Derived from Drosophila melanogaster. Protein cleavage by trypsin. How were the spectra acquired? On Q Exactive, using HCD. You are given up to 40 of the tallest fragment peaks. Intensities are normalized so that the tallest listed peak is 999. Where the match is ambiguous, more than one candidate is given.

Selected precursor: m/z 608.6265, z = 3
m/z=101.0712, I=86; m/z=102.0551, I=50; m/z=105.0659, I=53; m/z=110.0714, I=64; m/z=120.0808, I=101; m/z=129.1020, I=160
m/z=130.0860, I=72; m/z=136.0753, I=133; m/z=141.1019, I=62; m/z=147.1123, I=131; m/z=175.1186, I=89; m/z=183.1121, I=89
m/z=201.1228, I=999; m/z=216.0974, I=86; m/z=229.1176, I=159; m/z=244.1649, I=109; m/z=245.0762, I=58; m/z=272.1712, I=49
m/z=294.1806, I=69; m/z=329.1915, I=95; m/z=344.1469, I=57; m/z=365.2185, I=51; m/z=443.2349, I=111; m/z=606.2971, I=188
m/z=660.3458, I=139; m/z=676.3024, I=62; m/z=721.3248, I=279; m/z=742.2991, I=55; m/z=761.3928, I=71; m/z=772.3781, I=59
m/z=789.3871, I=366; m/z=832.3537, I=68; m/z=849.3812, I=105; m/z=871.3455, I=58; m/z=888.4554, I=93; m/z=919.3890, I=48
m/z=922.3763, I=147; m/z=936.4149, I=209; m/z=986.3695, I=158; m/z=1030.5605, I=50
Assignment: IFRQDEVSQDYNGPR, probability 99%
Formula: C78H118N24O27
Calculated mass: 1822.8598 Da
Share of listed intensity explained: 72%
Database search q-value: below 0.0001
Neutral mass: 1822.858 Da
Order taken from the database: I1-D5
Ion assignments: [(101.0712, "imm(Q)"), (102.0551, "imm(E)"), (120.0808, "imm(F)"), (136.0753, "imm(Y)"), (175.1186, "y1"), (201.1228, "internal EV-CO"), (216.0974, "internal SQ"), (229.1176, "internal EV"), (245.0762, "internal DE"), (272.1712, "y2"), (329.1915, "y3"), (344.1469, "internal DEV"), (443.2349, "y4"), (606.2971, "y5"), (660.3458, "b5"), (721.3248, "y6"), (761.3928, "a6"), (789.3871, "b6"), (832.3537, "y7-NH3"), (849.3812, "y7"), (888.4554, "b7"), (919.3890, "y8-NH3"), (936.4149, "y8")]